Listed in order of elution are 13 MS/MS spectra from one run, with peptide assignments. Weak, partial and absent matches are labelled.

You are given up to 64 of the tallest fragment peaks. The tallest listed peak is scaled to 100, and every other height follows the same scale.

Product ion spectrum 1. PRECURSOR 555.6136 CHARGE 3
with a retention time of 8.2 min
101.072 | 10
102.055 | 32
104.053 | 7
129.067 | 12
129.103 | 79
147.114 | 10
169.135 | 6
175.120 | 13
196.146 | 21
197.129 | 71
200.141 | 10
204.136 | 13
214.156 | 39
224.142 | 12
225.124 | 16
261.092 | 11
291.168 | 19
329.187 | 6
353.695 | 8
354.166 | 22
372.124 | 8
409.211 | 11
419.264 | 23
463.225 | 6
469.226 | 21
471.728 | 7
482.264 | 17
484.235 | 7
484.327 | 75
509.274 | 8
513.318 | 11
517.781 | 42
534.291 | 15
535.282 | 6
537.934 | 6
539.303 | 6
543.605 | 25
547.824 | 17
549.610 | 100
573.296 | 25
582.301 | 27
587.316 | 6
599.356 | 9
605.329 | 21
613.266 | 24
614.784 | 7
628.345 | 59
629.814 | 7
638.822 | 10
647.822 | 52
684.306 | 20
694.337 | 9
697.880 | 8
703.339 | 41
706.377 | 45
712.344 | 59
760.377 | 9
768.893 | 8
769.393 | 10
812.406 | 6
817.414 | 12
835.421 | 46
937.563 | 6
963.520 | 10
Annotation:
147.114,y(1)
204.136,y(2)
291.168,y(3)
419.264,y(4)
534.291,y(5)
605.329,y(6)
706.377,y(7)
353.695,y(7)(2+)
835.421,y(8)
963.520,y(9)
482.264,y(9)(2+)
517.781,y(10)(2+)
582.301,y(11)(2+)
647.822,y(12)(2+)
712.344,y(13)(2+)
768.893,y(14)(2+)
129.103,y(1)-H2O
587.316,y(6)-H2O
817.414,y(8)-H2O
409.211,y(8)-H2O(2+)
509.274,y(10)-NH3(2+)
573.296,y(11)-H2O(2+)
638.822,y(12)-H2O(2+)
703.339,y(13)-H2O(2+)
760.377,y(14)-NH3(2+)
224.142,b(2)-H2O
225.124,b(2)-NH3
354.166,b(3)-NH3
613.266,b(5)-H2O
684.306,b(6)-H2O
812.406,b(7)-H2O
614.784,b(11)-H2O(2+)
101.072,a(1)
214.156,a(2)
549.610,parent-H2O(3+)
200.141,int AK
261.092,int EM
102.055,imm. E
104.053,imm. M
769.393,y(14)(2+) iso1
Candidate: QIEMEAKETADKSGK
Confidence: confident, 99%
Molecular formula: C68H117N19O27S | Error: +6.2 ppm | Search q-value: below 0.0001

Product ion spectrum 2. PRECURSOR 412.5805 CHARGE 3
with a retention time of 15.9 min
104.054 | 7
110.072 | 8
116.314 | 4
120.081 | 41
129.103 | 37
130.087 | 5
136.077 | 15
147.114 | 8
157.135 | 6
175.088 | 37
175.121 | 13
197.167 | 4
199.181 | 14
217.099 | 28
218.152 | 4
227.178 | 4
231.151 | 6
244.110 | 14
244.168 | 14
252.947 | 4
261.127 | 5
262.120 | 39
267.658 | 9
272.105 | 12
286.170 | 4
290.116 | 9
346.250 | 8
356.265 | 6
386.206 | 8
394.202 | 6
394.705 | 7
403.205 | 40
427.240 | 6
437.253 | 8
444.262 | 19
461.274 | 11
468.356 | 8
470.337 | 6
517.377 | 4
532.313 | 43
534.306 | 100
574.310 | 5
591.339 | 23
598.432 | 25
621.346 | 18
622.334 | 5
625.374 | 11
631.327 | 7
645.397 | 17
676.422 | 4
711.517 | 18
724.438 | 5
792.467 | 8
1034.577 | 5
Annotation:
147.114,y(1)
218.152,y(2)
346.250,y(3)
461.274,y(4)
532.313,y(5)
645.397,y(6)
792.467,y(7)
591.339,b(5)
129.103,y(1)-H2O
130.087,y(1)-NH3
427.240,b(4)-NH3
574.310,b(5)-NH3
386.206,int ADKA
104.054,imm. M
120.081,imm. F
Candidate: KMAIFLADKAK
Confidence: confident, 99%
Molecular formula: C57H98N14O14S | Error: +7.2 ppm | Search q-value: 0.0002
Likely interfering peptide: ILKILPK (2+, m/z 412.80): b(2) 227.178, y(2) 244.168, b(4) 468.356, y(4) 470.337, y(5) 598.432, y(6) 711.517

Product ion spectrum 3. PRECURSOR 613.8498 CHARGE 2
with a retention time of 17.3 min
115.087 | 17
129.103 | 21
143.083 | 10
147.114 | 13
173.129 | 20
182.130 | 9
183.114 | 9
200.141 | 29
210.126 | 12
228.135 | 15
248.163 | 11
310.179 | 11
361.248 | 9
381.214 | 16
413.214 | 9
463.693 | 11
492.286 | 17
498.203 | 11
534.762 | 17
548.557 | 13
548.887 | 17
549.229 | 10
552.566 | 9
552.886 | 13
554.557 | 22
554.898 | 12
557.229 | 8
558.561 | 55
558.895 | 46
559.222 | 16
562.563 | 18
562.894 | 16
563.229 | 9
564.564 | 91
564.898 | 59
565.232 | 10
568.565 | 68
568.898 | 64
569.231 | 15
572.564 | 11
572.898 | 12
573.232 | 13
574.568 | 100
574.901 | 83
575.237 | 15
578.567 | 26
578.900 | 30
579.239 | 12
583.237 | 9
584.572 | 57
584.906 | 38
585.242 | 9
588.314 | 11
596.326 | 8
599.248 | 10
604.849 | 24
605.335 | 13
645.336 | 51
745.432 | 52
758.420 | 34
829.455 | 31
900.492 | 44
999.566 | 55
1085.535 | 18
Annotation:
588.314,y(5)
645.336,y(6)
758.420,y(7)
829.455,y(8)
900.492,y(9)
999.566,y(10)
228.135,b(2)
210.126,b(2)-H2O
310.179,b(3)-NH3
381.214,b(4)-NH3
200.141,a(2)
604.849,parent-H2O(2+)
605.335,parent-NH3(2+)
Candidate: QVVAAIGGVQER
Confidence: confident, 99%
Molecular formula: C52H91N17O17 | Error: +5.8 ppm | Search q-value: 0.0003

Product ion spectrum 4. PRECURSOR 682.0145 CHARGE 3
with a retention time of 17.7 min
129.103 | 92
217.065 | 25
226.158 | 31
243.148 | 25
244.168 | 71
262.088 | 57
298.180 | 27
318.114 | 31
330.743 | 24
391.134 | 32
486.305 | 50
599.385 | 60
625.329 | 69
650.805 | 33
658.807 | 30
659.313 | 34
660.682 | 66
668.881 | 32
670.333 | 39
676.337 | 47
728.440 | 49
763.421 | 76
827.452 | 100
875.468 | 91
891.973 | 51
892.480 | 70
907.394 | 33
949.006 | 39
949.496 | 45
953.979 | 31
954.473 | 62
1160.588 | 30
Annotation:
244.168,y(2)
486.305,y(5)
599.385,y(6)
728.440,y(7)
763.421,y(14)(2+)
827.452,y(15)(2+)
891.973,y(16)(2+)
949.006,y(17)(2+)
262.088,b(2)
391.134,b(3)
658.807,b(11)(2+)
129.103,y(1)-H2O
226.158,y(2)-H2O
954.473,y(9)-NH3
660.682,parent-CH4SO(3+)
676.337,parent-NH3(3+)
243.148,int GGK
659.313,b(11)(2+) iso1
892.480,y(16)(2+) iso1
Candidate: M[+15.9949]NEQGLRDLNEEIGGKPK
Confidence: fairly confident, 90%
Molecular formula: C84H142N26O31S | Error: +7.9 ppm | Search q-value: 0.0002

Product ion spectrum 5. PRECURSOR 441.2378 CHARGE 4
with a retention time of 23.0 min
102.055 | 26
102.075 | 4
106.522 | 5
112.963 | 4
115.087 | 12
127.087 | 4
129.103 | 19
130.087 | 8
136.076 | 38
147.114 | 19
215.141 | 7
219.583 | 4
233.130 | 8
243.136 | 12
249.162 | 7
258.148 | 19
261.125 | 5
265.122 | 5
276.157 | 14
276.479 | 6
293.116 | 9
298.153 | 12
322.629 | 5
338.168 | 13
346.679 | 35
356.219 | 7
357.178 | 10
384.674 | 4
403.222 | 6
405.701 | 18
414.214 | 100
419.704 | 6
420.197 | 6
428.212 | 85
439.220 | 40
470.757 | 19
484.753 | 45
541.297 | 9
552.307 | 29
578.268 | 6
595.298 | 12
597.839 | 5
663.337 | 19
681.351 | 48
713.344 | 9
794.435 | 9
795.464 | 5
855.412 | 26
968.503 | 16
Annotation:
147.114,y(1)
276.157,y(2)
439.220,y(3)
552.307,y(4)
681.351,y(5)
794.435,y(6)
595.298,b(5)
298.153,b(5)(2+)
346.679,b(6)(2+)
855.412,b(7)
428.212,b(7)(2+)
968.503,b(8)
484.753,b(8)(2+)
541.297,b(9)(2+)
129.103,y(1)-H2O
130.087,y(1)-NH3
258.148,y(2)-H2O
663.337,y(5)-H2O
578.268,b(5)-NH3
338.168,b(6)-NH3(2+)
215.141,int IE-CO
233.130,int PY-CO
243.136,int IE
261.125,int PY
265.122,int YE-CO
293.116,int YE
356.219,int IIE
102.055,imm. E
136.076,imm. Y
Candidate: KSHQNPYIIELYEK
Confidence: confident, 99%
Molecular formula: C81H124N20O24 | Error: +7.0 ppm | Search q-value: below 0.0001

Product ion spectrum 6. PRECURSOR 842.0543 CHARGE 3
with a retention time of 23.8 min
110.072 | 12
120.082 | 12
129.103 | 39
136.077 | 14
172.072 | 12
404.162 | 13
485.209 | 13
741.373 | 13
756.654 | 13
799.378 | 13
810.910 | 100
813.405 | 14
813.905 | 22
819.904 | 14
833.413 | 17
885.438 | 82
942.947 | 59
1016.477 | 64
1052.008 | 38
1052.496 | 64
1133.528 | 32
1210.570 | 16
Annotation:
813.405,y(15)(2+)
885.438,y(17)(2+)
942.947,y(18)(2+)
1016.477,y(19)(2+)
1052.008,y(20)(2+)
1133.528,y(21)(2+)
172.072,b(2)
404.162,b(4)-H2O
110.072,imm. H
120.082,imm. F
136.077,imm. Y
813.905,y(15)(2+) iso1
Candidate: NGSYAFDGSPRPHGGYWGDGSLAR
Confidence: fairly confident, 90%
Molecular formula: C111H154N34O35 | Error: +3.8 ppm | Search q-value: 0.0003

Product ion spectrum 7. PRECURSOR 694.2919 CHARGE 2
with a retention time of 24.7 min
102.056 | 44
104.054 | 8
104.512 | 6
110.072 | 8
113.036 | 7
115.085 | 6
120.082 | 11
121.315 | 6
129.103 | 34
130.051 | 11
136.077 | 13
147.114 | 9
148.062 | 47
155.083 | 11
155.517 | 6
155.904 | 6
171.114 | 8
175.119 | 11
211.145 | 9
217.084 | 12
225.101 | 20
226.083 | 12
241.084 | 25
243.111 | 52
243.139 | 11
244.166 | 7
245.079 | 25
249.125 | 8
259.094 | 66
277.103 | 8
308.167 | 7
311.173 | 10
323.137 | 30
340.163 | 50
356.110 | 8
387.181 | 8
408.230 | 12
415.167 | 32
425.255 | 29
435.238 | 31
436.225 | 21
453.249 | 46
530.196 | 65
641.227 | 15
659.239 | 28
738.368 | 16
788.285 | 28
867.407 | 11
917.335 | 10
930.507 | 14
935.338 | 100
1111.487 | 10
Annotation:
148.062,y(1)
277.103,y(2)
935.338,y(8)
243.111,b(2)
340.163,b(3)
453.249,b(4)
738.368,b(7)
867.407,b(8)
1111.487,b(10)
130.051,y(1)-H2O
259.094,y(2)-H2O
917.335,y(8)-H2O
225.101,b(2)-H2O
226.083,b(2)-NH3
323.137,b(3)-NH3
435.238,b(4)-H2O
436.225,b(4)-NH3
425.255,a(4)
155.083,int PG
211.145,int PL
217.084,int ED-CO
245.079,int ED
415.167,int PGME
530.196,int PGMED
659.239,int PGMEDE
102.056,imm. E
104.054,imm. M
Candidate: QNPLPGMEDEEE
Confidence: confident, 99%
Molecular formula: C56H86N14O25S | Error: +6.0 ppm | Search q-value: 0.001

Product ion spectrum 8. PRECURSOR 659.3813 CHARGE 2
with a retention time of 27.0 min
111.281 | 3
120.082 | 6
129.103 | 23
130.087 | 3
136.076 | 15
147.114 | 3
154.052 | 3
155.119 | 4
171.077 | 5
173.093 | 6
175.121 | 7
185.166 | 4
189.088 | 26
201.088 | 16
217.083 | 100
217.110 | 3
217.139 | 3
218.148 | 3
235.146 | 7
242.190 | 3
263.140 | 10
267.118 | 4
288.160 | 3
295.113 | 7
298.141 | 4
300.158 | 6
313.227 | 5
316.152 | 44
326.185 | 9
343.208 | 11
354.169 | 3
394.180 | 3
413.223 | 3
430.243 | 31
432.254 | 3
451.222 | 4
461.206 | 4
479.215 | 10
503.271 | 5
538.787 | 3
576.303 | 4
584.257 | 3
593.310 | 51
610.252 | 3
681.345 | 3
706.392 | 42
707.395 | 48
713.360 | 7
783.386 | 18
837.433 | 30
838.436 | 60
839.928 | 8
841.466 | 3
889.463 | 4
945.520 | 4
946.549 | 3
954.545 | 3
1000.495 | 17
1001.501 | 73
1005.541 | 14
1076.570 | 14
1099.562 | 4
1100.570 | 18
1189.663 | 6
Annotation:
147.114,y(1)
1005.541,y(7)
503.271,y(7)(2+)
1076.570,y(8)
538.787,y(8)(2+)
1189.663,y(9)
242.190,b(2)
313.227,b(3)
129.103,y(1)-H2O
130.087,y(1)-NH3
120.082,imm. F
Candidate: KLAPWNWFKK
Confidence: fairly confident, 90%
Molecular formula: C67H96N16O12 | Error: +6.6 ppm | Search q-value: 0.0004
Likely interfering peptide: SEVYMLYSPAR (2+, m/z 658.32): y(1) 175.121, b(2) 217.083, b(3) 316.152, y(4) 430.243, b(4) 479.215, y(5) 593.310, y(6) 706.392, y(7) 837.433, y(8) 1000.495, y(9) 1099.562

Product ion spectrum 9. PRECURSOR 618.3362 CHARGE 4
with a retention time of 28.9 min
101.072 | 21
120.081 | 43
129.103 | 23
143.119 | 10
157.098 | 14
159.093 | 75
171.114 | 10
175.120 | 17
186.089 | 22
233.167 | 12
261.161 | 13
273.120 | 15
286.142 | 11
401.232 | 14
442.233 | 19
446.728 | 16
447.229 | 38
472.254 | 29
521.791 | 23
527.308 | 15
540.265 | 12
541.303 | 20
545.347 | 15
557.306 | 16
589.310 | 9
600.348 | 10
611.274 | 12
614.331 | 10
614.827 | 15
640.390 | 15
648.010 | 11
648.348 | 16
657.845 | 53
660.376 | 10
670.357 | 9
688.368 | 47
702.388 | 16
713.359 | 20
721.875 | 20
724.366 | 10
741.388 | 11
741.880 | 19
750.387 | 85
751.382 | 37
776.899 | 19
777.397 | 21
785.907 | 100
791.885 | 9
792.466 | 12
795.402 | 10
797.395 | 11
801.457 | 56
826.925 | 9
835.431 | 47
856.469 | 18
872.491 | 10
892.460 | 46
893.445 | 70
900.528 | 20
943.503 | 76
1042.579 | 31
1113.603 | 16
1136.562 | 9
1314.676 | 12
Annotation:
175.120,y(1)
527.308,y(4)
640.390,y(5)
856.469,y(7)
943.503,y(8)
472.254,y(8)(2+)
1042.579,y(9)
521.791,y(9)(2+)
1113.603,y(10)
557.306,y(10)(2+)
614.331,y(11)(2+)
1314.676,y(12)
657.845,y(12)(2+)
721.875,y(13)(2+)
750.387,y(14)(2+)
785.907,y(15)(2+)
835.431,y(16)(2+)
157.098,b(2)
442.233,b(5)
541.303,b(6)
688.368,b(7)
801.457,b(8)
900.528,b(9)
713.359,y(13)-NH3(2+)
741.388,y(14)-H2O(2+)
741.880,y(14)-NH3(2+)
776.899,y(15)-H2O(2+)
777.397,y(15)-NH3(2+)
826.925,y(16)-NH3(2+)
670.357,b(7)-H2O
129.103,a(2)
660.376,a(7)
143.119,int VA-CO
171.114,int VA
186.089,int GQ
233.167,int FL-CO
261.161,int FL
273.120,int GQS
286.142,int VGE
101.072,imm. Q
120.081,imm. F
614.827,y(11)(2+) iso1
Candidate: VGVGEVFLVAGQSNAVSTDLSHKR
Confidence: confident, 99%
Molecular formula: C107H176N32O35 | Error: +7.3 ppm | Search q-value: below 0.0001

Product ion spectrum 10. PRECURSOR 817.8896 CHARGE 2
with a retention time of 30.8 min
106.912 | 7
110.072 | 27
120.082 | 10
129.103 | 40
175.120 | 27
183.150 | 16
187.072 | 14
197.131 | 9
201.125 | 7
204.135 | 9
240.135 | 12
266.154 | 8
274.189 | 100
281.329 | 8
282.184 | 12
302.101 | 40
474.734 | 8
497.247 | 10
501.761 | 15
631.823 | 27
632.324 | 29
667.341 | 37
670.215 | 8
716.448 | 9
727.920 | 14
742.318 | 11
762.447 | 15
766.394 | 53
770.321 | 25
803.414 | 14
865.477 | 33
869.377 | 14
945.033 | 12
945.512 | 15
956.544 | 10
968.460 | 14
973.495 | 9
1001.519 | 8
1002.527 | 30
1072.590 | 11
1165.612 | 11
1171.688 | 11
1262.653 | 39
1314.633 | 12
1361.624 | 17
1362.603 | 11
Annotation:
175.120,y(1)
274.189,y(2)
766.394,y(6)
865.477,y(7)
1002.527,y(8)
501.761,y(8)(2+)
1165.612,y(9)
1262.653,y(10)
631.823,y(10)(2+)
667.341,y(11)(2+)
187.072,b(2)
302.101,b(3)
770.321,b(7)
869.377,b(8)
968.460,b(9)
742.318,a(7)
110.072,imm. H
120.082,imm. F
632.324,y(10)(2+) iso1
Candidate: DADAPYHVVFMDVR
Confidence: confident, 99%
Molecular formula: C73H107N19O22S | Error: +5.4 ppm | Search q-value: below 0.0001

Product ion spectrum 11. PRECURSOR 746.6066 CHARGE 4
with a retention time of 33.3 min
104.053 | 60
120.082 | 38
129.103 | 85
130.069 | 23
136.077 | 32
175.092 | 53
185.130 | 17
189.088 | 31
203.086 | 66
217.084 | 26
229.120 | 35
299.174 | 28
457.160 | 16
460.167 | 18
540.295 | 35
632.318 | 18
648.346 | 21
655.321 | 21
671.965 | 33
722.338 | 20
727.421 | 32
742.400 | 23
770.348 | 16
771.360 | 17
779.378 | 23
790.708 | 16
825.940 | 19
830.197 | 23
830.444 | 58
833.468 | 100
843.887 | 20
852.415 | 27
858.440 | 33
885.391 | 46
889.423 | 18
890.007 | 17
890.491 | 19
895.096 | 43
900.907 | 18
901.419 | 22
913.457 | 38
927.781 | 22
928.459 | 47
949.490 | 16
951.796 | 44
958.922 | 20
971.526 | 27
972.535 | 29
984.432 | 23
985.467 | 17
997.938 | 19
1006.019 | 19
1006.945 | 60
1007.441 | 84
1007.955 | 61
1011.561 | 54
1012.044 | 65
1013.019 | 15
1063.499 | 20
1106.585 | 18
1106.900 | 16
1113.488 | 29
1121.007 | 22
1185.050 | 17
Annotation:
540.295,y(4)
655.321,y(5)
770.348,y(6)
885.391,y(7)
984.432,y(8)
1113.488,y(9)
722.338,y(12)(2+)
900.907,y(15)(2+)
1006.945,y(17)(2+)
1063.499,y(18)(2+)
1121.007,y(19)(2+)
1185.050,y(20)(2+)
927.781,y(24)(3+)
203.086,b(2)
858.440,b(8)
971.526,b(9)
997.938,y(17)-H2O(2+)
175.092,a(2)
830.444,a(8)
457.160,int PDDE
104.053,imm. M
120.082,imm. F
972.535,b(9) iso1
1007.441,y(17)(2+) iso1
Candidate: MAVEALKDIPDDEISDKEVDDDFFAR
Confidence: fairly confident, 90%
Molecular formula: C129H199N31O48S | Error: +5.6 ppm | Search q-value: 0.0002

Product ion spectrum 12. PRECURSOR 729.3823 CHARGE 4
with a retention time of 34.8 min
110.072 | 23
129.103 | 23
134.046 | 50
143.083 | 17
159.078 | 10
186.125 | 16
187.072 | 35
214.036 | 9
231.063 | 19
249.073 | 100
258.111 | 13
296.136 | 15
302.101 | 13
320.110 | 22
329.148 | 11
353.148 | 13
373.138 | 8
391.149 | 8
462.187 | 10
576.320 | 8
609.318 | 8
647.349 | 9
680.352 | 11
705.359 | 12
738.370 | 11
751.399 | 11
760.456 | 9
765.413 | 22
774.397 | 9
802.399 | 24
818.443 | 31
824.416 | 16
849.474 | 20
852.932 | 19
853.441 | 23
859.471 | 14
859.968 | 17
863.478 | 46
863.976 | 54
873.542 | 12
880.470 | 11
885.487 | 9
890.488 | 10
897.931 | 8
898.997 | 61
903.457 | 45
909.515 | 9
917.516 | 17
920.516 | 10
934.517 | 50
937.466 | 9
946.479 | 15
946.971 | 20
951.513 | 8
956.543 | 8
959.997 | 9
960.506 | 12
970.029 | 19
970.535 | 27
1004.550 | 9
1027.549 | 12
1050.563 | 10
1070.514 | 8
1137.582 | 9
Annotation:
738.370,y(13)(2+)
802.399,y(15)(2+)
852.932,y(16)(2+)
903.457,y(17)(2+)
959.997,y(18)(2+)
1137.582,y(21)(2+)
129.103,y(1)-H2O
774.397,y(7)-NH3
853.441,y(16)(2+) iso1
960.506,y(18)(2+) iso1
Candidate: VAEELVLNQLTTGAGNDIERATNMARK
Confidence: tentative, 60%
Likely interfering peptide: GKINYEIVSIAFHGPVAAADD (3+, m/z 729.71): y(1) 134.046, b(2) 186.125, y(2) 249.073, y(3) 320.110, y(4) 391.149, y(5) 462.187, b(6) 705.359, b(7) 818.443, b(8) 917.516

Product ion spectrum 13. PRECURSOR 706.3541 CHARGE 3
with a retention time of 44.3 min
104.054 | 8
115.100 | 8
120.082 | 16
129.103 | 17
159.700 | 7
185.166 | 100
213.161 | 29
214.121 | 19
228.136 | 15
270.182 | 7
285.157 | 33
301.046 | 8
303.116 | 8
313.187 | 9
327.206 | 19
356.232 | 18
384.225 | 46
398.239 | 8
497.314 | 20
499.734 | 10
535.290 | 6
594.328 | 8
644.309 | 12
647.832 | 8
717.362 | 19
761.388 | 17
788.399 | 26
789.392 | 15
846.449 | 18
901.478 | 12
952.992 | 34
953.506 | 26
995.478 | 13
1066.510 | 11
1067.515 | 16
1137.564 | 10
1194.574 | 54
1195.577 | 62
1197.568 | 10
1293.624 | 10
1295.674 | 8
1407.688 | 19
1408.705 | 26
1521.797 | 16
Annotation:
717.362,y(7)
788.399,y(8)
901.478,y(9)
303.116,b(3)
644.309,b(6)
104.054,imm. M
120.082,imm. F
Candidate: MGNVELPQEAFLAALRAGDD
Confidence: fairly confident, 90%
Molecular formula: C91H145N25O31S | Error: +6.9 ppm | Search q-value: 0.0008
Likely interfering peptide: IVGGVAVINVGAATETEMKEK (3+, m/z 706.05): b(2) 213.161, b(3) 270.182, b(4) 327.206, b(6) 497.314, y(8) 995.478, y(10) 1137.564, y(11) 1194.574, y(13) 1407.688

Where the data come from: Digest: trypsin. MS2 spectra: HCD, acquired on Orbitrap Exploris 480.